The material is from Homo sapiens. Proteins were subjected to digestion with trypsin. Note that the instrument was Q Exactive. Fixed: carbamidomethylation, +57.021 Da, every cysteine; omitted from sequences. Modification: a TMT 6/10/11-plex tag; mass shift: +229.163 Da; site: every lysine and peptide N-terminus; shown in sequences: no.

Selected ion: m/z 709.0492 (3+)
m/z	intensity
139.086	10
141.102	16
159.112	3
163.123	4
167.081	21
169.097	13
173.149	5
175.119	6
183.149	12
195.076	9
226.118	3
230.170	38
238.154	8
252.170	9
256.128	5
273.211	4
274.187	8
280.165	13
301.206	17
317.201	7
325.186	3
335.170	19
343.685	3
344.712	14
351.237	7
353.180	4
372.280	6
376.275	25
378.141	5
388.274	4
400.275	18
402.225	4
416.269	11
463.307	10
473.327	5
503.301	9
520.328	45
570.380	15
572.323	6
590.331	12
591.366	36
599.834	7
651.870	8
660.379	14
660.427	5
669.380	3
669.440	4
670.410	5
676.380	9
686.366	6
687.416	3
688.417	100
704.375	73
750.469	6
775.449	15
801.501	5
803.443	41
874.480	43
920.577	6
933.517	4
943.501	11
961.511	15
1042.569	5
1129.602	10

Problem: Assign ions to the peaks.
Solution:
y1 +K	376.275
y2 +S	463.307
y3 +G	520.328
y4 +A	591.366
y5 +P	688.417
y5^2+	344.712
y6 +I	801.501
b1 +S	317.201
b2 +V	416.269
b3 +S	503.301
b4 +S	590.331
b5 +N	704.375
b6 +V	803.443
b7 +A	874.480
b8 +S	961.511
y5-H2O	670.410
b4-H2O	572.323
b5-H2O	686.366
b8-H2O	943.501
b9-H2O	1042.569
b10-H3PO4	1129.602
a2	388.274
a5	676.380
a6	775.449
a8	933.517
internal-PA-CO	141.102
internal-PA	169.097
internal-PAG	226.118
internal-S[+79.9663]PI	378.141
whole tag	230.170

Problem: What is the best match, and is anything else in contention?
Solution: SVSSNVASVS[+79.9663]PIPAGSK, probability 0.99